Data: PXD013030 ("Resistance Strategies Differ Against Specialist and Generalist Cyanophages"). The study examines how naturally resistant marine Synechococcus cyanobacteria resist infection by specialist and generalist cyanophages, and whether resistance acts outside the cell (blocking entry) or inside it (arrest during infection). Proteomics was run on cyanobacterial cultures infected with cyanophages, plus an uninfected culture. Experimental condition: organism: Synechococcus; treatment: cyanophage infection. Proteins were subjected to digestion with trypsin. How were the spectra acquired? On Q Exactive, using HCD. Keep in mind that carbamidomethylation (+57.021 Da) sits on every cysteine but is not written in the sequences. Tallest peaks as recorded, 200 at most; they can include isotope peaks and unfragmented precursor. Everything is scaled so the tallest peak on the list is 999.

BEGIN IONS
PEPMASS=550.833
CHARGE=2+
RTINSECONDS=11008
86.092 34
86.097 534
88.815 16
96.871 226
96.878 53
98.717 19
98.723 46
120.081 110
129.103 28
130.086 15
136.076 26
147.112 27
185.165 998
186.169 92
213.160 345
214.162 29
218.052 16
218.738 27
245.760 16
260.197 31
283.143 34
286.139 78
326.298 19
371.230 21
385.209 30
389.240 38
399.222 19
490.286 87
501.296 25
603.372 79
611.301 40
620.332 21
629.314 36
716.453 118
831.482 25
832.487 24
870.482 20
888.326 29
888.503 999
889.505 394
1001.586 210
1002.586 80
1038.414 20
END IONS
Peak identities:
147.112 y(1)
260.197 y(2)
389.240 y(3)
490.286 y(4)
603.372 y(5)
716.453 y(6)
831.482 y(7)
888.503 y(8)
1001.586 y(9)
501.296 y(9)²⁺
213.160 b(2)
385.209 b(4)
129.103 y(1)-H2O
130.086 y(1)-NH3
371.230 y(3)-H2O
870.482 y(8)-H2O
185.165 a(2)
286.139 internal-LGD
399.222 internal-LGDL
86.097 Imm-L/I
186.169 a(2) 13C
214.162 b(2) 13C
832.487 y(7) 13C
889.505 y(8) 13C
1002.586 y(9) 13C
Likeliest peptide: VLGDLLTELK
Confidence in the match: 99%
Alternatives: none in contention
Calculated mass: 1099.6489 Da | Share of listed intensity explained: 85% | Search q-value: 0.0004